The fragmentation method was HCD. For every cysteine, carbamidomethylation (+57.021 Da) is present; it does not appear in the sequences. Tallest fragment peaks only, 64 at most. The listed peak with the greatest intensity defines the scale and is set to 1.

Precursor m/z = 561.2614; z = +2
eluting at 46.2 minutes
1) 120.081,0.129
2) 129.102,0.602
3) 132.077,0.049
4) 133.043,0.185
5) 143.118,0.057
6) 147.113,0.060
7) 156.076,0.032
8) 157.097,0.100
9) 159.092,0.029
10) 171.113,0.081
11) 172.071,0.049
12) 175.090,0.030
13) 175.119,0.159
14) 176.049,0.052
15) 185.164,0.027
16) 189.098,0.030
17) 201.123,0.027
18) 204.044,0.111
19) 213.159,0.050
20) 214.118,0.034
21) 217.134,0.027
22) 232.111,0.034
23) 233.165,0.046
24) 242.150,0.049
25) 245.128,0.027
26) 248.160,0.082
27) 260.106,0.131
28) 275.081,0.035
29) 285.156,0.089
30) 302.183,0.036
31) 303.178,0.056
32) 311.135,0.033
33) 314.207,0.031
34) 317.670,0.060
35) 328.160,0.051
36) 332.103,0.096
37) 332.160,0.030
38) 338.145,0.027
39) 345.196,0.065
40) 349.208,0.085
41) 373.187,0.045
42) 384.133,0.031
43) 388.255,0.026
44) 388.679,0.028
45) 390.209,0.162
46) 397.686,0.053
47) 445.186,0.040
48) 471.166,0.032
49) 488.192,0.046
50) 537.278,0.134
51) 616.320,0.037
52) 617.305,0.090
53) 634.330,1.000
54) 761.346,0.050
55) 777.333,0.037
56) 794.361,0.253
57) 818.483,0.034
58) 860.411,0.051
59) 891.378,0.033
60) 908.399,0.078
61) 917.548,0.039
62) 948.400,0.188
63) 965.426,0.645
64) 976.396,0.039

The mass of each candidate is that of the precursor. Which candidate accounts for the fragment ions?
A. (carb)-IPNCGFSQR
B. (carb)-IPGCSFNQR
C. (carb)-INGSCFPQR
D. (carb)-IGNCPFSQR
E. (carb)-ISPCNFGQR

Answer: D, (carb)-IGNCPFSQR.

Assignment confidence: 99%
Peaks accounted for: 120.081 is imm. F | 129.102 is a_1 | 133.043 is imm. C(cam) | 157.097 is b_1 | 172.071 is int(GN) | 175.119 is y_1 | 214.118 is b_2 | 217.134 is int(PF-CO) | 245.128 is int(PF) | 275.081 is int(NC) | 303.178 is y_2 | 311.135 is b_3-NH3 | 317.670 is y_5²⁺ | 328.160 is b_3 | 332.103 is int(GNC) | 332.160 is int(PFS) | 373.187 is y_3-NH3 | 388.679 is y_6-H2O²⁺ | 390.209 is y_3 | 397.686 is y_6²⁺ | 471.166 is b_4-NH3 | 488.192 is b_4 | 537.278 is y_4 | 616.320 is y_5-H2O | 617.305 is y_5-NH3 | 634.330 is y_5 | 777.333 is y_6-NH3 | 794.361 is y_6 | 891.378 is y_7-NH3 | 908.399 is y_7 | 948.400 is y_8-NH3 | 965.426 is y_8